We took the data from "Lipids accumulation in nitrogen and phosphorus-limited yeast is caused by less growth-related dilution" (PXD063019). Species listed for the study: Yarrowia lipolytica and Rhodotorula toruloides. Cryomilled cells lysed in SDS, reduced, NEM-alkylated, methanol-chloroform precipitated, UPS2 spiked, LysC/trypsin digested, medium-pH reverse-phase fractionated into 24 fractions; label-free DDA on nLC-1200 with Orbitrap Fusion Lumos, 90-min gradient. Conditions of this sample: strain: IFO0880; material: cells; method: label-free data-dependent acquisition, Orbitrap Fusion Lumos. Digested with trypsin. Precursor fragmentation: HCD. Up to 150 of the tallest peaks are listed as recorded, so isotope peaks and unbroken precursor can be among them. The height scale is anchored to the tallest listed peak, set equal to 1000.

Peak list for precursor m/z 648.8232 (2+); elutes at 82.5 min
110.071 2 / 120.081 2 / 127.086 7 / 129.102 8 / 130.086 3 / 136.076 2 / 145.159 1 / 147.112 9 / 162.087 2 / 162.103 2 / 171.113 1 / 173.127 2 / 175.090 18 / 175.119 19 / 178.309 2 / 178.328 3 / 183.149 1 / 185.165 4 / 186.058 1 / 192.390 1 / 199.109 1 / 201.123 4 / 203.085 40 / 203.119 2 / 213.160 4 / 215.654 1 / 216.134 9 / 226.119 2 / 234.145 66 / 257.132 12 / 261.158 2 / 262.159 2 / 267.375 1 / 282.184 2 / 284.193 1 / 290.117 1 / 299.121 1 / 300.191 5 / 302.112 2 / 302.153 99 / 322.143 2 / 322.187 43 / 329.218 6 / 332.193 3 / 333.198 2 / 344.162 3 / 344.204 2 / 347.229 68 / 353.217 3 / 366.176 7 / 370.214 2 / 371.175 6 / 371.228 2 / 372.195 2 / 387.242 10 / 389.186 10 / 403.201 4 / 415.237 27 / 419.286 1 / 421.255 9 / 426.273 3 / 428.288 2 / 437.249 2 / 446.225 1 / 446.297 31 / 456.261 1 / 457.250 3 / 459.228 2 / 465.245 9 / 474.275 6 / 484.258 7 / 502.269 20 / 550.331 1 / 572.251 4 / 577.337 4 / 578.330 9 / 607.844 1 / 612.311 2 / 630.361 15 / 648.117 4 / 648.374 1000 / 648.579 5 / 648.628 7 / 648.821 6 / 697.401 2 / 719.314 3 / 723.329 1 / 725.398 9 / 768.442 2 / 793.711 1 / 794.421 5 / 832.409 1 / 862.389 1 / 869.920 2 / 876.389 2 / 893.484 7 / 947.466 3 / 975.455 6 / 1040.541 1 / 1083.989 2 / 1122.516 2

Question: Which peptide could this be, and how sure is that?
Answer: IDHVIFC[+47.9847]VFR (highly likely, 90%)

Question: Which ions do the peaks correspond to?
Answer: 110.071 imm H, 120.081 imm F, 175.119 y1, 201.123 a2, 322.187 y2, 366.176 b3, 421.255 y3, 437.249 a4, 465.245 b4, 550.331 a5, 572.251 y4, 578.330 b5, 648.821 precursor^2+, 697.401 a6, 719.314 y5, 725.398 b6, 832.409 y6, 876.389 b7, 947.466 a8, 975.455 b8, 1122.516 b9

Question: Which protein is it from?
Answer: RHTO0S15e04962g1_1 (RHTO0S_15e04962g, A0A061BLT7, Rhodotorula toruloides), residues 259 to 268; it is shared, with other genes numbering 1.